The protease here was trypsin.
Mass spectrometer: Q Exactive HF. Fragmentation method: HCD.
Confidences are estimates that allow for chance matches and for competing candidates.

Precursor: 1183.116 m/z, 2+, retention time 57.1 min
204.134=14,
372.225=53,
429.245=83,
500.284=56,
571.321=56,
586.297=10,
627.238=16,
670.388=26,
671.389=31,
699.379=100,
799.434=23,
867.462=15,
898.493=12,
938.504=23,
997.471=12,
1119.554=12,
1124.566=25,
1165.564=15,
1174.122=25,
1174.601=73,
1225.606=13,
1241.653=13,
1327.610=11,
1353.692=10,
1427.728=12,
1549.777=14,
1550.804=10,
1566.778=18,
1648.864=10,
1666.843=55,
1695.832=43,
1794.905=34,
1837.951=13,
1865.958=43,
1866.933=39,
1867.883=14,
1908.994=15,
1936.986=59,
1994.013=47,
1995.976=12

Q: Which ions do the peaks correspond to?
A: y2 = 204.13, y4 = 372.23, y5 = 429.25, y6 = 500.28, y7 = 571.32, b5 = 586.30, y8 = 670.39, a6 = 671.39, b6 = 699.38, y9 = 799.43, b8 = 867.46, y10 = 898.49, b9 = 938.50, b11 = 1124.57, precursor-H2O 2+ = 1174.12, precursor-NH3 2+ = 1174.60, b12 = 1225.61, y13 = 1241.65, b13 = 1353.69, y15 = 1427.73, b15-NH3 = 1549.78, b15 = 1566.78, y18 = 1666.84, b16 = 1695.83, b17 = 1794.91, a18 = 1837.95, b18 = 1865.96, y20 = 1866.93, b19 = 1936.99, b20 = 1994.01

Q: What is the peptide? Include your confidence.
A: RVENSIPAAGETQNVEVAAGPAGK
Conf.: 99%